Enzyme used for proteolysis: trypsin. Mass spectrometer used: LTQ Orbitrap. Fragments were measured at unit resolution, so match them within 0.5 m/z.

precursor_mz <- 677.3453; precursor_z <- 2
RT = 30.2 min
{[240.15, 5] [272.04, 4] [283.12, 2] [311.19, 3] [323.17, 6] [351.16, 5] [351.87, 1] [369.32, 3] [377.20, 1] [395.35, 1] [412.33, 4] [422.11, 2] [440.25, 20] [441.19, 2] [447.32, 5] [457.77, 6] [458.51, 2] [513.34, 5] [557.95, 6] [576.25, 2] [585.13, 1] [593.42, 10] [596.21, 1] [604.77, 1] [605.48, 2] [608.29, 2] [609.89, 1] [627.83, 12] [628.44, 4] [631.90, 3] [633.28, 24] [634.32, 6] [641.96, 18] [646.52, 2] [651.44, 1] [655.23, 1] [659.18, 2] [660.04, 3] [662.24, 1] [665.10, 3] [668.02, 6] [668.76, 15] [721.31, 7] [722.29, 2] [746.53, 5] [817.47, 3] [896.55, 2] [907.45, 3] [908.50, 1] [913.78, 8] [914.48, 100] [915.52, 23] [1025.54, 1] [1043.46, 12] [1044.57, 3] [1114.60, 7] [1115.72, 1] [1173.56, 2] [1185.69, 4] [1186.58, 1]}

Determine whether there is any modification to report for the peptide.
Modified: yes (a heavy SILAC label on R13).

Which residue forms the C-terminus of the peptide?
R, arginine.

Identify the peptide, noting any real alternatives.
APAAEPAIGEHER[Label:13C(6)], 99%

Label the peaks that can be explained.
240.15  b(3)
311.19  b(4)
412.33  a(5)
422.11  b(5)-H2O
440.25  b(5)
441.19  b(5) isotope
447.32  y(3)
457.77  y(8) 2+
557.95  y(10) 2+
593.42  y(11) 2+
633.28  y(5)
634.32  y(5) isotope
641.96  y(12) 2+
721.31  b(8)
722.29  b(8) isotope
746.53  y(6)
817.47  y(7)
907.45  b(10)
908.50  b(10) isotope
914.48  y(8)
915.52  y(8) isotope
1043.46  y(9)
1114.60  y(10)
1115.72  y(10) isotope
1185.69  y(11)
1186.58  y(11) isotope

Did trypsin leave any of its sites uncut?
The peptide contains none.

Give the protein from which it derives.
CCAAT/enhancer-binding protein beta (Cebpb, P28033), residues 47 to 59.

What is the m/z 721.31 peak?
mz=721.31; ion=b(8); description=the first 8 residues (APAAEPAI), charge 1+

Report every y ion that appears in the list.
y3, y5, y6, y7, y8, y9, y10, y11 and y12.